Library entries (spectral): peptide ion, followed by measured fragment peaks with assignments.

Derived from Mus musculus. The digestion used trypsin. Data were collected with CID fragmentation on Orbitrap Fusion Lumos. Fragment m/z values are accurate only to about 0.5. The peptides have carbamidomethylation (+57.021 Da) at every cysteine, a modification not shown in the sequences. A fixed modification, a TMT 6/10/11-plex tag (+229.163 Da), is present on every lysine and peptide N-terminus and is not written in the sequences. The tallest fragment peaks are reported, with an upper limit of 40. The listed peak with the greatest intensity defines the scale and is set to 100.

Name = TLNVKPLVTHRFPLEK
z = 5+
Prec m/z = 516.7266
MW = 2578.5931
peak_mz    RA (%)     assignment
230.21     21
313.10     6
326.81     4
329.43     5
330.38     6
339.04     10
376.56     10         y1
386.19     8
404.16     4
419.79     7
444.36     4          b2
452.82     5
460.37     7
475.72     4
481.54     4
489.34     4
499.18     7
501.97     6
505.19     9          y2
508.00     100        b5(2+)
510.02     9          y6(2+)
551.99     6
558.36     27         b3
559.47     6          b3+i
578.65     25         y7(2+)
608.01     7
613.16     18         b7(2+)
622.75     4
629.10     49         y8(2+)
641.98     10         y12(3+)
657.47     9          b4
662.35     5
663.03     4
669.71     4
678.62     37         y9(2+)
707.03     8
735.05     7          y10(2+)
738.12     6
774.74     7
783.71     67         y11(2+)
Assignment confidence: 99%

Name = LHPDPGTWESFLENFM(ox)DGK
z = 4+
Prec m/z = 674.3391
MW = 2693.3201
peak_mz    RA (%)     assignment
346.97     31         b4(2+)
348.44     19         y4(2+)
376.37     11         y1
421.94     27         y5(2+)
433.36     47         y2
474.61     13         b7(2+)
478.99     22         y6(2+)
480.37     15         b2
493.83     12
537.52     19
548.35     81         y3
549.49     16         y3+i
567.25     23         b8(2+)
580.53     14
613.05     12
618.29     11
623.88     14
632.02     40         b9(2+)
654.59     55
657.17     12
658.54     45
661.48     32
662.59     24
665.84     57
692.33     26         b4
695.32     48         y4
696.30     12         y4+i
710.85     31
716.58     45
733.56     12
740.13     35
749.13     63         b11(2+)
754.77     10
773.99     10
805.69     68         b12(2+)
870.19     90         b13(2+)
927.31     100        b14(2+)
991.89     13
993.59     14
1000.79    71         b15(2+)
Assignment confidence: 99%